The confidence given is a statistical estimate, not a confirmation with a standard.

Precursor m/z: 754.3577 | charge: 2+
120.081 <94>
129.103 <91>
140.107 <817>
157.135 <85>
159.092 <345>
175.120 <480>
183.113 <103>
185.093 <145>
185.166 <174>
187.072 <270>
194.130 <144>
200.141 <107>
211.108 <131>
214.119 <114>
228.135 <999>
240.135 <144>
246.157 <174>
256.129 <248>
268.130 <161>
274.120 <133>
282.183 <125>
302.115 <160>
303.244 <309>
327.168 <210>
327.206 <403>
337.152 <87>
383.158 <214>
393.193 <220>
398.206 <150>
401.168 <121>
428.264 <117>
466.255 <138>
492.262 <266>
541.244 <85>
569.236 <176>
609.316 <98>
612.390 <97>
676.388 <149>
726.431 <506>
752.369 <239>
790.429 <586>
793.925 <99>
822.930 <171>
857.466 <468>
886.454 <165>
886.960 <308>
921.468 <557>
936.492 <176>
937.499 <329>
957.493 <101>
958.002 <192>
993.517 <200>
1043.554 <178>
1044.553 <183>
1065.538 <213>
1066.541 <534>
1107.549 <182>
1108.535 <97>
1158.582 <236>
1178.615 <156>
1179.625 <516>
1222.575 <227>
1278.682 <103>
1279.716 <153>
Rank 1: EGVDWMNK(prop)VM(ox)AR
Match probability: 90%
Precursor mass error: +3.3 ppm | Bonds covered: 10 of 11 | Protein match: NADH dehydrogenase [ubiquinone] flavoprotein 1, mitochondrial (NDUFV1, P49821) | Position in protein: 387-398 | Order not shown by the fragments: E1-G2
Fragment annotation: 159.092 (imm W) | 175.120 (y1) | 187.072 (b2) | 246.157 (y2) | 268.130 (b3-H2O) | 383.158 (b4-H2O) | 393.193 (y3) | 401.168 (b4) | 428.264 (y4-CH4SO) | 492.262 (y4) | 569.236 (b5-H2O) | 676.388 (y5) | 726.431 (y6-CH4SO) | 790.429 (y6) | 857.466 (y7-CH4SO) | 921.468 (y7) | 1043.554 (y8-CH4SO) | 1044.553 (y8-CH4SO 13C) | 1107.549 (y8) | 1158.582 (y9-CH4SO) | 1222.575 (y9)

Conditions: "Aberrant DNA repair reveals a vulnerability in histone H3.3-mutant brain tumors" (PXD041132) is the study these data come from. Organism of origin: Homo sapiens. Proteins were digested with trypsin. For these measurements the instrument was Q Exactive HF and fragmentation was done by HCD.